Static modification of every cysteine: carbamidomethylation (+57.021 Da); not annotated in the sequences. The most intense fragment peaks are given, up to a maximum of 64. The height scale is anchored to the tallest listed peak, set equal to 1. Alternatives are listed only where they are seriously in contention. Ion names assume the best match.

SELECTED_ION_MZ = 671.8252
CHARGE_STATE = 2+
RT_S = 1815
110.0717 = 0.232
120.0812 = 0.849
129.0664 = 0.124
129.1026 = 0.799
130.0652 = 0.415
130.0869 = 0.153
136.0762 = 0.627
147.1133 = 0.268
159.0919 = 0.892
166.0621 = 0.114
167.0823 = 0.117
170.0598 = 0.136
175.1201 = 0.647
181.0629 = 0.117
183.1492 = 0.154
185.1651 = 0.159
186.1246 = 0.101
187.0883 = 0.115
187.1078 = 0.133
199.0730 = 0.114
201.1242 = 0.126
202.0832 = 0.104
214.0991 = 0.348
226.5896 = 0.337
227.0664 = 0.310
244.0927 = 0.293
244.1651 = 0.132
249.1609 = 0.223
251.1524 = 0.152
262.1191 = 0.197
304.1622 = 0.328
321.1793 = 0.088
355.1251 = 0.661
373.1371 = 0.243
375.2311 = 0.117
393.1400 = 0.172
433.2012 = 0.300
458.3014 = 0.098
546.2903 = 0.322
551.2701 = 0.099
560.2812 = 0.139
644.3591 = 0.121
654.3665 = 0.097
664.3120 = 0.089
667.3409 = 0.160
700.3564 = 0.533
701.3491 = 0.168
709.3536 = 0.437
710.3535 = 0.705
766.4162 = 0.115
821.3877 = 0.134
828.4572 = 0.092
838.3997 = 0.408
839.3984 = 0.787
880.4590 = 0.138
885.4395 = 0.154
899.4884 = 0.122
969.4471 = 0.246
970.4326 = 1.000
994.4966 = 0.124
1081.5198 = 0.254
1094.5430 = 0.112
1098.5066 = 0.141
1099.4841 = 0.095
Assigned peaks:
120.0812  immonium F
136.0762  immonium Y
175.1201  y1
262.1191  b2
375.2311  y3
667.3409  y5
766.4162  y6
880.4590  y7
994.4966  y8
1081.5198  y9
Sequence: FNSNNVEYSLR - 99%
Mods: none; Chemical formula: C58H87N17O20; Precursor error: +3.4 ppm; Matched intensity: 19%
Probable co-eluting peptide: EDQMEYIEER [z=2] - y2 304.1622, b3 373.1371, y3 433.2012, y4 546.2903, y5 709.3536, y6 838.3997

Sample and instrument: Species sampled: Arabidopsis thaliana. Conditions of this sample: strain: Col-0; genotype: wild type; treatment: 15N metabolic labelling. Proteolytic enzyme: trypsin. Fragment spectra were generated by HCD and measured on Orbitrap Exploris 240.